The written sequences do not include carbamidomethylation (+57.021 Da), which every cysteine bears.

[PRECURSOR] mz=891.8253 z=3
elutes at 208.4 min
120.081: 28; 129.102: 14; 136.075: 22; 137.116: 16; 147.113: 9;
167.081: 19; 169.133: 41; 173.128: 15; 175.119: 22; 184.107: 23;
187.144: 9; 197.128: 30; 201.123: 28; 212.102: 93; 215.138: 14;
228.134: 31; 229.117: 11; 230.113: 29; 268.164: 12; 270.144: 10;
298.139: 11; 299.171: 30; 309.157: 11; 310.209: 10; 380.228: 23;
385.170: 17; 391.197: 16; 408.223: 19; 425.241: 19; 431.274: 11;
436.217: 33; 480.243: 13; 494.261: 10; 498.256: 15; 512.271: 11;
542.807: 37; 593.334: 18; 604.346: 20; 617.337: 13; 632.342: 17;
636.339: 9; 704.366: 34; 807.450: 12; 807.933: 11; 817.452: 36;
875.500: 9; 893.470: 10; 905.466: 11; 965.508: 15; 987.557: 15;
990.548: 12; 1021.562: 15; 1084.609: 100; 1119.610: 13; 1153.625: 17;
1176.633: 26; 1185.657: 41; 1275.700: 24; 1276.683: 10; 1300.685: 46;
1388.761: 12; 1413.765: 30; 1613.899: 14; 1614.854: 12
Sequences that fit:
1. (-17.03)-QLPNPVLDSISIIDTPGILSGEKQR, 0.99
Modifications: cyclisation to pyroglutamate on the N-terminus
Elemental formula: C118H197N31O39
Precursor mass error: +5.8 ppm
Intensity explained: 61%
Protein match: EH domain-containing protein 1 (EHD1, Q9H4M9)
Residues: 140-164
Protein's organism: Homo sapiens
Residues whose order the peaks leave open: Q1-P3, P5-V6, L7-I10, S11-I12, G17-I18, G21-E22, K23-Q24
Peak labels: 173.128 SI-CO internal | 175.119 y1 | 184.107 PN-CO internal | 197.128 a2 | 201.123 SI internal | 212.102 PN internal | 229.117 LD internal | 268.164 PGI internal | 309.157 PNP internal | 408.223 a4 | 425.241 PVLD internal | 431.274 y3 | 436.217 b4 | 512.271 PVLDS internal | 542.807 y10++ | 593.334 y11++ | 604.346 a6 | 617.337 y5 | 632.342 b6 | 636.339 PNPVLD internal | 704.366 y6 | 807.450 y15++ | 817.452 y7 | 987.557 y9 | 1021.562 y19++ | 1084.609 y10 | 1119.610 y21++ | 1176.633 y22++ | 1185.657 y11 | 1300.685 y12 | 1413.765 y13 | 1613.899 y15

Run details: The biological source of the sample is Homo sapiens. Experimental condition: material: breast tumour tissue (FFPE) spiked with super-SILAC mix. Fragmentation | HCD.